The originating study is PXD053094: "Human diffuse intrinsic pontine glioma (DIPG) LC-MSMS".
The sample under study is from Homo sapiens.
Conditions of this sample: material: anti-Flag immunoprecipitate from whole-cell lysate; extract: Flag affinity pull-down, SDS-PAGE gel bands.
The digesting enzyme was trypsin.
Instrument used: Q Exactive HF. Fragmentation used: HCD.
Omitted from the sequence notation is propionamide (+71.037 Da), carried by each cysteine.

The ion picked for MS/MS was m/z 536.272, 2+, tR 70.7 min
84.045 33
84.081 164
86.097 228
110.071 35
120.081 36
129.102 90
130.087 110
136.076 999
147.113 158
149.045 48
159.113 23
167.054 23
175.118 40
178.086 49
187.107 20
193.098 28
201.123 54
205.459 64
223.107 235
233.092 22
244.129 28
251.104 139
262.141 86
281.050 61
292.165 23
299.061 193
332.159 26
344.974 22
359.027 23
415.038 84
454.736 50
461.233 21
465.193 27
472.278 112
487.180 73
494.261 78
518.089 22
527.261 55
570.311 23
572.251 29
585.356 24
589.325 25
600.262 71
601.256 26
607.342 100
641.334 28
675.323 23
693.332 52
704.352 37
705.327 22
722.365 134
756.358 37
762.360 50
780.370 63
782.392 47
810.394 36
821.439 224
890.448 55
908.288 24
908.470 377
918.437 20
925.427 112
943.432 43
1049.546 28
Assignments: y1 +K 147.113; y2 +D 262.141; y4 +PL 472.278; y5 +I 585.356; y6 +D[Cation:Na] 722.365; y7 +V 821.439; y8 +S 908.470; y8++ 454.736; b2 +YS 251.104; b4 +VD[Cation:Na] 487.180; b5 +I 600.262; b7 +PL 810.394; b8 +D 925.427; y1-H2O 129.102; y1-NH3 130.087; y2-H2O 244.129; y6-H2O 704.352; y8-H2O 890.448; b2-H2O 233.092; b3-H2O 332.159; a2 223.107; precursor-H2O++ 527.261; internal SV-CO 159.113; internal SV 187.107; internal D[Cation:Na]IPL 461.233; immonium K-NH3 84.081; immonium L/I 86.097; immonium Y 136.076
Peptide call: YSVDIPLDK with a sodium ion in place of a proton (+21.982 Da); the site is not settled (prob. 0.90)
Protein: Large ribosomal subunit protein eL27 (RPL27, P61353); Residues: 85-93; Observed mass: 1070.529 Da